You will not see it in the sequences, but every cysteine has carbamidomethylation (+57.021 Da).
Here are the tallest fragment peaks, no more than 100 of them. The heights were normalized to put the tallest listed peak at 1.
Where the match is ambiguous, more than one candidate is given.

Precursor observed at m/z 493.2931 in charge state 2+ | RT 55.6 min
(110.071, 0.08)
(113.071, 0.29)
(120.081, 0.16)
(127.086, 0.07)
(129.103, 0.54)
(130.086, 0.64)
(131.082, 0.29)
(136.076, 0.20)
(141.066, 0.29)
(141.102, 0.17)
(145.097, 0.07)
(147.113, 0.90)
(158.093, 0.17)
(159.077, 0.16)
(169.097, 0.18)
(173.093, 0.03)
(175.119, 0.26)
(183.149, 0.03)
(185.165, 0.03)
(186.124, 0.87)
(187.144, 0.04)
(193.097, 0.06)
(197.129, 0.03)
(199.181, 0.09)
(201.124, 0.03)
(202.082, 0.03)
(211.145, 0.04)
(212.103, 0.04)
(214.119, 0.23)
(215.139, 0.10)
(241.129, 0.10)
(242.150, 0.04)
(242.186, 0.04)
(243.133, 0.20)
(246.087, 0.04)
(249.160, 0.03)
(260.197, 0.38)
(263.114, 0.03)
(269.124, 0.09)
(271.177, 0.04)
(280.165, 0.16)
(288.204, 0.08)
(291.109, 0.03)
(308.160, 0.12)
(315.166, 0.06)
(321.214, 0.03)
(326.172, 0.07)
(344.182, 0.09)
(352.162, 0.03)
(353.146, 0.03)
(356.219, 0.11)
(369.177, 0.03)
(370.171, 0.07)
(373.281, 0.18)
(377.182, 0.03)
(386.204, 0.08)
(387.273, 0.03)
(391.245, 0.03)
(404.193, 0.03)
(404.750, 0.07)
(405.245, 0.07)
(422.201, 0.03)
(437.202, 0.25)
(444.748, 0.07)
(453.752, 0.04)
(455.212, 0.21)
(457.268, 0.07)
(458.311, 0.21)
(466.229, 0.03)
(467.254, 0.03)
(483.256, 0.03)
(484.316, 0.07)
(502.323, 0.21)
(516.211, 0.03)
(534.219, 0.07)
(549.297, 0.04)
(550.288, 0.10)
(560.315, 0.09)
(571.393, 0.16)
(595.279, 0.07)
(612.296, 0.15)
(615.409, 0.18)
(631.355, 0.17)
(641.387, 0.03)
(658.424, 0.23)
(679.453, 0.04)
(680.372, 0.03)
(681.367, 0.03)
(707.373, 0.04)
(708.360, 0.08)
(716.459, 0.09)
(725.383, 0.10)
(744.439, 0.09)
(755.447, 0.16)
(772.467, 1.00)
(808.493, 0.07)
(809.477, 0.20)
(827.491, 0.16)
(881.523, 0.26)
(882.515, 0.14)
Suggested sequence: NVNSLAVLR
How sure: 99%
Calculated mass: 984.5716 Da | Mass error: +0.0 ppm | Protein: Uncharacterized protein (A0A3Q7FW21) | Protein positions: 326-334 | Order not fixed by the main ion series: N1-V2
Matched peaks:
158.09: y1-NH3
175.12: y1
186.12: a2
214.12: b2
271.18: y2-NH3
288.20: y2
315.17: int(NSL)
386.20: int(NSLA)
387.27: y3
458.31: y4
571.39: y5
658.42: y6
680.37: b7-H2O
755.45: y7-NH3
772.47: y7

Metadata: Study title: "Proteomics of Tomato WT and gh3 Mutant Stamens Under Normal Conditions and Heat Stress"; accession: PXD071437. Sample from Solanum lycopersicum. Recorded for this sample: strain: Micro-Tom; material: stamens from 10 mm floral buds. Enzymatic digestion was performed using trypsin. What were the spectra measured on? Q Exactive.